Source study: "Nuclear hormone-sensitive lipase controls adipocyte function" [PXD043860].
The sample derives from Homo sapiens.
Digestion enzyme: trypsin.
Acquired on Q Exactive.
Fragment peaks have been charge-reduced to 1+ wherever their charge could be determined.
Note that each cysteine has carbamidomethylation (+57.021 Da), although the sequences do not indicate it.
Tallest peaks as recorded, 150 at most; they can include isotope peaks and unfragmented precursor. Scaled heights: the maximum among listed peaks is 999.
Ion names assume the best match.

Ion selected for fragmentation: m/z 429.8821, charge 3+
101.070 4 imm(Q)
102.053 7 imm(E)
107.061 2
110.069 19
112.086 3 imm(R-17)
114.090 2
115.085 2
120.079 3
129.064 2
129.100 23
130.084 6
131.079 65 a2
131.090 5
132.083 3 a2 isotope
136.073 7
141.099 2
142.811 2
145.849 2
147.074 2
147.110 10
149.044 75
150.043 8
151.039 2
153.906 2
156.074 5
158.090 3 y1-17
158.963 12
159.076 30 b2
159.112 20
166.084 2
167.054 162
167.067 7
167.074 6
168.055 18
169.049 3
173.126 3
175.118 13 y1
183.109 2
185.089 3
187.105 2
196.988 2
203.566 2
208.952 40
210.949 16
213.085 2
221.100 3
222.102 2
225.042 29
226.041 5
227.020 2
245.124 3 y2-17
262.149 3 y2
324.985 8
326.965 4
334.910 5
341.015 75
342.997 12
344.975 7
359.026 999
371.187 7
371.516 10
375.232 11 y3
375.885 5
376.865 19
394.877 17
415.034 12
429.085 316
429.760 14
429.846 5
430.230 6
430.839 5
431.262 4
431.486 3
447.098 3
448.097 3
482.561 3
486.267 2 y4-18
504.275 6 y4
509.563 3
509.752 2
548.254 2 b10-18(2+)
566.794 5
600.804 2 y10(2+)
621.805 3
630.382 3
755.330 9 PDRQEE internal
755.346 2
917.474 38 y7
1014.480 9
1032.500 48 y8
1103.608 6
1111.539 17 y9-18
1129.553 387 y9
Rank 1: SAPDRQEEISR (0.99)
Mods: none
Mass error: +2.3 ppm
Neutral mass: 1286.624 Da
Order not shown by the fragments: R5-E7